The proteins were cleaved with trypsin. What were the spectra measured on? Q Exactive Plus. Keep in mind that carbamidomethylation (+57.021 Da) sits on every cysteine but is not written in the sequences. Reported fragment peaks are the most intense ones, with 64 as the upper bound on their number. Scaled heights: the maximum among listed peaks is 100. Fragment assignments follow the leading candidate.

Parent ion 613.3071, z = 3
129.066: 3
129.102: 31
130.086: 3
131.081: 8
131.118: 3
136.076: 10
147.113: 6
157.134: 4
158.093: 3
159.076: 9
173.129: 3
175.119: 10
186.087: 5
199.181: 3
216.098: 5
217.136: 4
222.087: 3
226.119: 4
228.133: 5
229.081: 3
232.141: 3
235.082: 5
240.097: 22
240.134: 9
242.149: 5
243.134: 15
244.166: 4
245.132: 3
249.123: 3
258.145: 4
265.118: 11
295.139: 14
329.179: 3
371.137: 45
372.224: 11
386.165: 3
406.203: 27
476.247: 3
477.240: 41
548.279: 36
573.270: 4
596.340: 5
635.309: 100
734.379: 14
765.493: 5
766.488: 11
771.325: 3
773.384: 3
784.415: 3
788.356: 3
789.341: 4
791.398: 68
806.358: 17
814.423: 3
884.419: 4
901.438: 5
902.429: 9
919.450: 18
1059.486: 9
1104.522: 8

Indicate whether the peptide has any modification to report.
No modifications to list.

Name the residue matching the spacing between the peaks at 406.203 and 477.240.
The spacing of 71.037 matches alanine (A), whose residue mass is 71.037.

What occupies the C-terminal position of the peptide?
Arginine, i.e. R.

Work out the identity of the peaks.
175.119 y(1) | 232.141 y(2) | 406.203 y(4) | 477.240 y(5) | 548.279 y(6) | 635.309 y(7) | 734.379 y(8) | 791.398 y(9) | 258.145 b(2) | 806.358 b(7) | 919.450 b(8) | 1104.522 b(10) | 158.093 y(1)-17 | 773.384 y(9)-18 | 240.134 b(2)-18 | 573.270 b(5)-18 | 788.356 b(7)-18 | 789.341 b(7)-17 | 901.438 b(8)-18 | 902.429 b(8)-17 | 131.081 internal SA-28 | 159.076 internal SA | 186.087 internal QG | 216.098 internal TN | 228.133 internal NL | 242.149 internal LQ | 249.123 internal FT | 329.179 internal TNL | 476.247 internal FTNL

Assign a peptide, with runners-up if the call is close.
EKGEFTNLQGVSAASSGR
Conf.: 0.99

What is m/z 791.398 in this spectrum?
m/z 791.398: y(9), the last 9 residues (GVSAASSGR), charge 1+.

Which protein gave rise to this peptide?
Tripartite motif-containing protein 3 (Trim3, Q9R1R2), residues 482 to 499.

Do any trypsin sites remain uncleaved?
1 missed, following K2.